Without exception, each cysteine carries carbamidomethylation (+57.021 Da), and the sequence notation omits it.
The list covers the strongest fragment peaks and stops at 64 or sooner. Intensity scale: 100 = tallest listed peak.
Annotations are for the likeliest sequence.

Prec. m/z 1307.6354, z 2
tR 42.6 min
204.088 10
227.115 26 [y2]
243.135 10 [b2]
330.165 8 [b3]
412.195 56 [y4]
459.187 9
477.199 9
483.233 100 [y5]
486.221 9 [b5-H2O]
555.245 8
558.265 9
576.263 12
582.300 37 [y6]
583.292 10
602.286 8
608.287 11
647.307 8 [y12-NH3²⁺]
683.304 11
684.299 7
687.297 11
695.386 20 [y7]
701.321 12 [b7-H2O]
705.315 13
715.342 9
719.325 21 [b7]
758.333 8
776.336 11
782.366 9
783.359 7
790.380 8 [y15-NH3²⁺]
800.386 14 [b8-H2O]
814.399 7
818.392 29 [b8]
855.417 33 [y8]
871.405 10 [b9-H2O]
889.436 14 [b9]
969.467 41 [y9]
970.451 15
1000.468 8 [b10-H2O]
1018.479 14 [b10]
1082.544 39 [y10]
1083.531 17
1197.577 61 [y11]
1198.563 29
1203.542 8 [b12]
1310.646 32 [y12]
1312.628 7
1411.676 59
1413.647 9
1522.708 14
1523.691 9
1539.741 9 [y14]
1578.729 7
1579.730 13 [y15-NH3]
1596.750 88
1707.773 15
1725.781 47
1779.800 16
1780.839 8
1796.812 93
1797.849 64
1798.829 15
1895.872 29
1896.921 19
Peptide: IESSSSQVAEGQTLDLNCLVAGQAH (confidence 99%)
Mods: only the fixed ones; Chemical formula: C107H176N32O42S; Calculated monoisotopic mass: 2613.2341 Da; Backbone bonds with an ion: 18 of 24; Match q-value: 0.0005; Source protein: Basement membrane-specific heparan sulfate proteoglycan core protein (HSPG2, P98160); Protein positions: 2441-2465; Observed mass: 2613.256 Da

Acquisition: Source organism: Homo sapiens. Conditions of this sample: material: kidney biopsy, formalin-fixed paraffin-embedded; clinical group: focal segmental glomerulosclerosis (children). The peptides come from proteins digested with trypsin. For these measurements the instrument was Q Exactive HF and fragmentation was done by HCD.